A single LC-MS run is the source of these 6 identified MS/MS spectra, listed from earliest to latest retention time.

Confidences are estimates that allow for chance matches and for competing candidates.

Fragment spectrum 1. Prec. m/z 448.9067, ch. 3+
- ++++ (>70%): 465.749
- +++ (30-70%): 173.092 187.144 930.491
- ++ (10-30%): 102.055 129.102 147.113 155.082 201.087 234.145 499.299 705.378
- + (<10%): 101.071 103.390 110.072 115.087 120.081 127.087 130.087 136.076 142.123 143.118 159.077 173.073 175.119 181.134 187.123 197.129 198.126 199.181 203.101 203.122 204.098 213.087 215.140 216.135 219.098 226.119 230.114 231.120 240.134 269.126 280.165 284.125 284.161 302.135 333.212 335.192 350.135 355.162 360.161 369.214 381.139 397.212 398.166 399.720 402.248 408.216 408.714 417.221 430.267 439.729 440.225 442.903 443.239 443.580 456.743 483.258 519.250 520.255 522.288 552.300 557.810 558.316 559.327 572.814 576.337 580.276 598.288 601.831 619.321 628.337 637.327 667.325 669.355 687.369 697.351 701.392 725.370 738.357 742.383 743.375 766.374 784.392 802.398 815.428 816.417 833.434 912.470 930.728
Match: AETIPQEKDVSK, probability 0.99
PTMs: none
Fragment annotation: 101.07 is immonium Q, 102.06 is immonium E, 129.10 is y1-H2O, 130.09 is y1-NH3, 147.11 is y1, 173.09 is a2, 187.14 is internal TI-CO, 197.13 is internal TI-H2O, 198.13 is internal PQ-CO, 201.09 is b2, 215.14 is internal TI, 216.14 is y2-H2O, 226.12 is internal PQ, 234.15 is y2, 284.13 is b3-H2O, 302.14 is b3, 333.21 is y3, 355.16 is internal PQE, 397.21 is b4-H2O, 408.22 is y7-H2O 2+, 408.71 is y7-NH3 2+, 417.22 is y7 2+, 442.90 is precursor-H2O 3+, 443.24 is precursor-H2O 3+ iso1, 456.74 is y8-H2O 2+, 465.75 is y8 2+, 483.26 is internal PQEK, 522.29 is y9 2+, 572.81 is y10 2+, 576.34 is y5, 628.34 is y11-H2O 2+, 637.33 is y11 2+, 687.37 is y6-H2O, 697.35 is internal PQEKDV, 705.38 is y6, 815.43 is y7-H2O, 816.42 is y7-NH3, 833.43 is y7, 912.47 is y8-H2O, 930.49 is y8

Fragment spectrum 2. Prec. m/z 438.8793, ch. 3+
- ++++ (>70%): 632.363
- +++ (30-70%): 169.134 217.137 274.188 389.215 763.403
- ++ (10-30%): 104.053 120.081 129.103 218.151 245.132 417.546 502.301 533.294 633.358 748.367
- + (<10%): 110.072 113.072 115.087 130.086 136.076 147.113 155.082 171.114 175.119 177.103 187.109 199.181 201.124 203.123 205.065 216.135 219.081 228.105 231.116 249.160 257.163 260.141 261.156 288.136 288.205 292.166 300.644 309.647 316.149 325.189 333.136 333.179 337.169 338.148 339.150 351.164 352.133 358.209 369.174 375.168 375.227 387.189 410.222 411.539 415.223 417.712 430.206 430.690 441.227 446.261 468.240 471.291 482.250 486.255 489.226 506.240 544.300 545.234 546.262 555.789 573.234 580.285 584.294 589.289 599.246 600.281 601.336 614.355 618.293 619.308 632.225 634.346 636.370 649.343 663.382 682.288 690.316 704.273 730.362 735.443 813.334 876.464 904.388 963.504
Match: M[Oxidation]GFSKDMIDVR, probability 0.99
PTMs: oxidation on M1
Fragment annotation: 104.05 is immonium M, 120.08 is immonium F, 175.12 is y1, 205.07 is b2, 257.16 is y2-NH3, 274.19 is y2, 288.14 is b3-CH4SO, 333.14 is b6-NH3 2+, 352.13 is b3, 375.17 is b4-CH4SO, 389.22 is y3, 417.55 is precursor-CH4SO 3+, 482.25 is y8 2+, 502.30 is y4, 555.79 is y9 2+, 584.29 is y10 2+, 618.29 is b6-CH4SO, 682.29 is b6, 730.36 is y6-H2O, 748.37 is y6, 813.33 is b7, 876.46 is y7, 963.50 is y8
Looks chimeric with: IMVSLDAK, 2+, precursor 438.75. Ions: 147.11 is y1, 218.15 is y2, 245.13 is b2, 333.18 is y3, 446.26 is y4, 533.29 is y5, 632.36 is y6, 763.40 is y7

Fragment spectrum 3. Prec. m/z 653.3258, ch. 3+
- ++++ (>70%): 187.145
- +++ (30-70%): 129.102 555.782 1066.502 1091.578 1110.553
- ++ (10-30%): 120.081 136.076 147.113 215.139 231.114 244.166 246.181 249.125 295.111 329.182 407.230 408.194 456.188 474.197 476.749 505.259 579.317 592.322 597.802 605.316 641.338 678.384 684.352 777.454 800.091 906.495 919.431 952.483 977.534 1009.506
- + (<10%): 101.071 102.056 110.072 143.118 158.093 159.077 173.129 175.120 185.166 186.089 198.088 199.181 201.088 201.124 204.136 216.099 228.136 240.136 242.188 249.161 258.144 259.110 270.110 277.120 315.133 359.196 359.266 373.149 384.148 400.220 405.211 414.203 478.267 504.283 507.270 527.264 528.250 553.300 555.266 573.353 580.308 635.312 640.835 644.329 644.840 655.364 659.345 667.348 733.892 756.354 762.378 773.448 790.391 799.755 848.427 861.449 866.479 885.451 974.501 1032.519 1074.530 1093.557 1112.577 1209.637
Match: EFNTVSAVTGPVDHVSNGK, probability 0.99
PTMs: none
Fragment annotation: 102.06 is a1, 110.07 is immonium H, 120.08 is immonium F, 129.10 is y1-H2O, 147.11 is y1, 204.14 is y2, 240.14 is internal VSA-H2O, 249.13 is a2, 258.14 is internal VSA, 259.11 is b2-H2O, 277.12 is b2, 329.18 is internal AVTG, 359.20 is internal TVSA, 373.15 is b3-H2O, 405.21 is y4, 474.20 is b4-H2O, 476.75 is y9 2+, 504.28 is y5, 505.26 is y10 2+, 555.78 is y11 2+, 605.32 is y12 2+, 640.84 is y13 2+, 641.34 is y6, 684.35 is y14 2+, 733.89 is y15 2+, 756.35 is y7, 848.43 is b8, 952.48 is y9, 1009.51 is y10, 1110.55 is y11, 1209.64 is y12

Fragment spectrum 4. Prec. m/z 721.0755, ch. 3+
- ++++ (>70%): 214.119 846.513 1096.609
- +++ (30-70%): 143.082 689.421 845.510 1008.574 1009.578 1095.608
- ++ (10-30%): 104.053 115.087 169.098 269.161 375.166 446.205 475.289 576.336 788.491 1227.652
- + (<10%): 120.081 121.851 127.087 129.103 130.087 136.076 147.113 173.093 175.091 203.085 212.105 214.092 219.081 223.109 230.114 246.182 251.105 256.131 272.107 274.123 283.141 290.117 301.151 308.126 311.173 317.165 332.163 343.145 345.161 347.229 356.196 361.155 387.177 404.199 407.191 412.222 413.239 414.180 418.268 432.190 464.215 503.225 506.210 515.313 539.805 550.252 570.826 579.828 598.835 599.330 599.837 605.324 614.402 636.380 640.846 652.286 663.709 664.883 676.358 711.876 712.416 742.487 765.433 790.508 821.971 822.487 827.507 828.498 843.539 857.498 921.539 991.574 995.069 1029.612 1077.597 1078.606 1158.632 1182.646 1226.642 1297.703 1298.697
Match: TAFQALEAKELLTKAEKGGR, probability 0.90
PTMs: none
Fragment annotation: 120.08 is immonium F, 173.09 is b2, 599.33 is y6-H2O, 663.71 is y18 3+, 765.43 is y14 2+, 821.97 is y15 2+, 857.50 is y16 2+, 921.54 is y17 2+, 995.07 is y18 2+, 1297.70 is b12-H2O, 1298.70 is b12-NH3
Looks chimeric with: AAAMSYGVLTGATVK, 2+, precursor 720.39. Ions: 143.08 is b2, 147.11 is y1, 214.12 is b3, 246.18 is y2, 345.16 is b4, 347.23 is y3, 418.27 is y4, 432.19 is b5, 475.29 is y5, 576.34 is y6, 689.42 is y7, 788.49 is y8, 845.51 is y9, 1008.57 is y10, 1095.61 is y11, 1226.64 is y12

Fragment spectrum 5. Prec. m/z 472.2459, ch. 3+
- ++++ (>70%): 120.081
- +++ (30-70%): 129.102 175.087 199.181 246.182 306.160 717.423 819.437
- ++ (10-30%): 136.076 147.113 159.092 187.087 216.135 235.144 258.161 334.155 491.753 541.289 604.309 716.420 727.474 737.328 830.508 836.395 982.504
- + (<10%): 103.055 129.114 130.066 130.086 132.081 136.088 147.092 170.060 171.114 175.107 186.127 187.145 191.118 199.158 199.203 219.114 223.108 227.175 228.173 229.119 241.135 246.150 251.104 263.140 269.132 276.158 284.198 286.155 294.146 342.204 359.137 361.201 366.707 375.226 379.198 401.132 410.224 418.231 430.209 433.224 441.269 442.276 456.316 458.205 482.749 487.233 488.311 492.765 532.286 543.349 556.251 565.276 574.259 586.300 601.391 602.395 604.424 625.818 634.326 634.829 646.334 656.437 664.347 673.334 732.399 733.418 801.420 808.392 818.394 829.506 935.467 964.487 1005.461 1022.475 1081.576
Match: FWVYSKWGDVK, probability 0.99
PTMs: none
Fragment annotation: 120.08 is immonium F, 129.10 is y1-H2O, 130.09 is y1-NH3, 136.08 is immonium Y, 147.11 is y1, 159.09 is immonium W, 216.14 is internal SK, 223.11 is internal YS-CO, 228.17 is y2-H2O, 235.14 is internal VY-CO, 246.18 is y2, 251.10 is internal YS, 258.16 is internal WV-CO, 263.14 is internal VY, 286.16 is internal WV, 294.15 is y5-NH3 2+, 306.16 is a2, 334.16 is b2, 359.14 is internal WGD, 366.71 is y6 2+, 379.20 is internal YSK, 410.22 is y7 2+, 418.23 is y4, 433.22 is b3, 458.21 is internal WGDV, 482.75 is y8-H2O 2+, 487.23 is internal KWGD, 491.75 is y8 2+, 532.29 is y9-H2O 2+, 541.29 is y9 2+, 565.28 is internal YSKW, 586.30 is y5-H2O, 604.31 is y5, 625.82 is y10-NH3 2+, 634.33 is y10 2+, 634.83 is y10 2+ iso1, 732.40 is y6, 801.42 is y7-H2O, 819.44 is y7, 964.49 is y8-H2O, 982.50 is y8, 1081.58 is y9
Looks chimeric with: LIDILVEK, 2+, precursor 471.80. Ions: 227.18 is b2, 276.16 is y2, 342.20 is b3, 375.23 is y3, 488.31 is y4, 601.39 is y5, 716.42 is y6, 829.51 is y7

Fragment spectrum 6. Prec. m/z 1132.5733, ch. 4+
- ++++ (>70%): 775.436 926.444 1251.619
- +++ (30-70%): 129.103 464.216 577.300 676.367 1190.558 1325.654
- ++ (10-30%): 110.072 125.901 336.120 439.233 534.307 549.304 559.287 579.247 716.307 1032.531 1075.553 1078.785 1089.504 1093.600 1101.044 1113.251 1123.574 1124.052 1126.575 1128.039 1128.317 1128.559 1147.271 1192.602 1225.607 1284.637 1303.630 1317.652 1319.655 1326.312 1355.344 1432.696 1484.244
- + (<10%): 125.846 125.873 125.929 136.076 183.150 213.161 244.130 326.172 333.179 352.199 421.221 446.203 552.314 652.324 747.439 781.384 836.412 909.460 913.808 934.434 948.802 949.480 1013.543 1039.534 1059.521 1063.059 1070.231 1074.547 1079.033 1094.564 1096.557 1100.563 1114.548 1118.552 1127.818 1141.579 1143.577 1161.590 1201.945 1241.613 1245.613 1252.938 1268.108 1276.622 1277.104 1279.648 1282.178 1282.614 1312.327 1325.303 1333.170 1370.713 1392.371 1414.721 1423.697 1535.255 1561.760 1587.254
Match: YGDKIVVPIDAALNVDGERVEKELDLNEEITYPIHDMGEK, probability 0.90
PTMs: none
Fragment annotation: 110.07 is immonium H, 129.10 is y1-H2O, 136.08 is immonium Y, 213.16 is internal IV, 244.13 is internal DK, 326.17 is internal PID, 333.18 is y3, 336.12 is b3, 446.20 is b4-H2O, 464.22 is b4, 549.30 is a5, 559.29 is b5-H2O, 577.30 is b5, 579.25 is y5, 652.32 is y11 2+, 676.37 is b6, 716.31 is y6, 747.44 is a7, 775.44 is b7, 913.81 is b25 3+, 926.44 is y8, 948.80 is y24 3+, 1013.54 is b19 2+, 1032.53 is b28 3+, 1063.06 is b20 2+, 1075.55 is b29 3+, 1089.50 is y9, 1113.25 is b30 3+, 1128.32 is precursor-NH3 4+, 1128.56 is y19-H2O 2+, 1190.56 is y10, 1251.62 is y21 2+, 1284.64 is y34 3+, 1303.63 is y11, 1317.65 is y35 3+, 1355.34 is b36 3+, 1432.70 is y12

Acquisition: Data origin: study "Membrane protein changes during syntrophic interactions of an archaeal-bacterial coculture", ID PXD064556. Organisms in this study: Nitratidesulfovibrio vulgaris str. Hildenborough and Methanococcus maripaludis S2. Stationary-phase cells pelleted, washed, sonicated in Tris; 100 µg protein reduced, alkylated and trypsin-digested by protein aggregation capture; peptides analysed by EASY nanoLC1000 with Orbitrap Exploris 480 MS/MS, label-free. Sample details: treatment: monoculture; material: whole cells; medium: CCMA medium, anaerobic, 37 °C; time: stationary phase. The proteins underwent trypsin digestion. The instrument was Orbitrap Exploris 480, and the fragmentation method was HCD.